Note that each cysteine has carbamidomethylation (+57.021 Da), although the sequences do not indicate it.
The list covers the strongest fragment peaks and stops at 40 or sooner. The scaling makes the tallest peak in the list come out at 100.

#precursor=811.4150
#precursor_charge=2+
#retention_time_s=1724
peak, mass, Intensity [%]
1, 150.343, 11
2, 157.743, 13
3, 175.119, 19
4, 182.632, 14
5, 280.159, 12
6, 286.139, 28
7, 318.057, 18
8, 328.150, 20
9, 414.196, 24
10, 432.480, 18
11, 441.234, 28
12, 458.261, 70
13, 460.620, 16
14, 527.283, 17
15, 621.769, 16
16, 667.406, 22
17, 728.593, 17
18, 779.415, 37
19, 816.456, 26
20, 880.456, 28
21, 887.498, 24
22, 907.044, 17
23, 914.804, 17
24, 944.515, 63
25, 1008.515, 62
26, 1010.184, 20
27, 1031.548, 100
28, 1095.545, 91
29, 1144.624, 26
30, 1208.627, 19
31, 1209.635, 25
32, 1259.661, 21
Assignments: 175.12 y1 | 779.42 y6 | 880.46 y7 | 1008.52 y9 | 1095.55 y10 | 1208.63 y11 | 414.20 b5 | 527.28 b6 | 816.46 y7-CH4SO | 887.50 y8-CH4SO | 944.52 y9-CH4SO | 1031.55 y10-CH4SO | 1259.66 y12-CH4SO | 286.14 int. LGD | 458.26 int. TDLK | 1209.64 y11 isotope
Proposed sequence: AGLGDLSGATM[Oxidation]TDLKR [0.90]
Formula: C66H116N20O25S | Calculated mass: 1620.8141 Da | Share of listed intensity explained: 70% | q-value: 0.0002 | Protein: RagB/SusD domain protein (Fjoh_3250, A5FEV7) | Species: Flavobacterium johnsoniae

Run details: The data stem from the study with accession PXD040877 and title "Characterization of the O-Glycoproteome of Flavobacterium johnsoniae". Sample origin: Flavobacterium johnsoniae UW101. The sample: strain: UW101; extract: SDS-PAGE gel bands, trypsin digest. The peptides result from digestion with trypsin. Source instrument: Orbitrap Fusion Lumos.